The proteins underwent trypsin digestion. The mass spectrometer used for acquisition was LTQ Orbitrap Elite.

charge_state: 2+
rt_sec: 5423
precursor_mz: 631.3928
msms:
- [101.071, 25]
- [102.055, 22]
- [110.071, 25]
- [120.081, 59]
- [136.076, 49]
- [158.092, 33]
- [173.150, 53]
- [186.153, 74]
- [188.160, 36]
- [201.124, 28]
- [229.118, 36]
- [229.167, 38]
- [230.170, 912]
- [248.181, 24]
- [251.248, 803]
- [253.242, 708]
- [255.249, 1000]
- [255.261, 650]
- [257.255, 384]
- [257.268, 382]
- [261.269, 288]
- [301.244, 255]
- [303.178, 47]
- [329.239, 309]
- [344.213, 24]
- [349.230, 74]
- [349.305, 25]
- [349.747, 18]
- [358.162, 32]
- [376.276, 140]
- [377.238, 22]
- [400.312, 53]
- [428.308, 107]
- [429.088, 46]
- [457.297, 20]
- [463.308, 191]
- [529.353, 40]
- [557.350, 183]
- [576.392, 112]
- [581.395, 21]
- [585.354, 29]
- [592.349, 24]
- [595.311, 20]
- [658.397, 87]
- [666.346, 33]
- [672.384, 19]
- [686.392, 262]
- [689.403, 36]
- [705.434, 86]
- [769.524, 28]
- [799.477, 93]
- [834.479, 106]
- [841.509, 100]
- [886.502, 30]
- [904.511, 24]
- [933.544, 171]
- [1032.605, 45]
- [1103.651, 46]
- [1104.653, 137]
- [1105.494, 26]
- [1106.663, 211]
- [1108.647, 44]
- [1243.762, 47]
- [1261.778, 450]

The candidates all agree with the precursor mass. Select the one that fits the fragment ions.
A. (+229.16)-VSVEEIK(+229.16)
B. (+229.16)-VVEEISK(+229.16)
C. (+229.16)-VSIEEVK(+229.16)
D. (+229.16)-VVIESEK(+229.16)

Answer: B
Matched b and y ions by option: 4 for A, 12 for B, 6 for C and 7 for D.

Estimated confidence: 98%
Peak labels: 102.06 is immonium E, 230.17 is cleaved tag, 301.24 is a1, 329.24 is b1, 344.21 is y4-H2O++, 358.16 is VEE internal, 376.28 is y1, 400.31 is a2, 428.31 is b2, 463.31 is y2, 529.35 is a3, 557.35 is b3, 576.39 is y3, 658.40 is a4, 686.39 is b4, 705.43 is y4, 799.48 is b5, 834.48 is y5, 886.50 is b6, 933.54 is y6, 1261.78 is parent